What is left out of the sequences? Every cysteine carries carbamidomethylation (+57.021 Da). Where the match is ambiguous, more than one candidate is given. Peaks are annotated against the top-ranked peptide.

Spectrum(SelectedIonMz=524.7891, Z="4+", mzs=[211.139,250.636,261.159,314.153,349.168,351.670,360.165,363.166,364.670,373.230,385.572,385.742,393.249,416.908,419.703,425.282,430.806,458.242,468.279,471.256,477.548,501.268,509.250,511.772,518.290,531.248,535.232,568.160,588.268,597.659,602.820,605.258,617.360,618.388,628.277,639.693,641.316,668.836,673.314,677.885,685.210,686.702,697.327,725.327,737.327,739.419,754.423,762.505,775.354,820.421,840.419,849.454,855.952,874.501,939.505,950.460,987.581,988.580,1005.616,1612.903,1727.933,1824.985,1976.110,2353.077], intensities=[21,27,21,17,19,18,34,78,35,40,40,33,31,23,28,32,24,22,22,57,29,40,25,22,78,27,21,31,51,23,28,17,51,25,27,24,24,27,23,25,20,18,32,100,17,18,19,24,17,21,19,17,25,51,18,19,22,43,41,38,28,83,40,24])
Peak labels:
471.256 VENK internal
501.268 y4-NH3
518.290 y4
588.268 PDFLD internal
602.820 b11-H2O++
617.360 y5
725.327 PDFLDH internal
855.952 y15-NH3++
874.501 y8
987.581 y9
1612.903 y14
1727.933 y15
1824.985 y16
Candidate peptides: {"ASLPDFLDHIIASVVENKK": "90%"}
Modifications: none | Chemical formula: C95H154N24O29 | Monoisotopic mass: 2095.1314 Da | Error: -1.9 ppm | Matched intensity: 33% | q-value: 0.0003 | Source protein: Lysine-specific demethylase 3B (Kdm3b, Q6ZPY7) | Taxon: Mus musculus | Residues the ladder does not order: A1-L3, F6-I10, A12-V14, E16-K19

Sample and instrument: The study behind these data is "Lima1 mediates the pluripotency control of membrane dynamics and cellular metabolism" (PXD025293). Organism(s): Mus musculus. The peptides result from digestion with trypsin. Spectra were acquired on timsTOF Pro. The software merged each recognised isotope cluster into one peak at charge 1.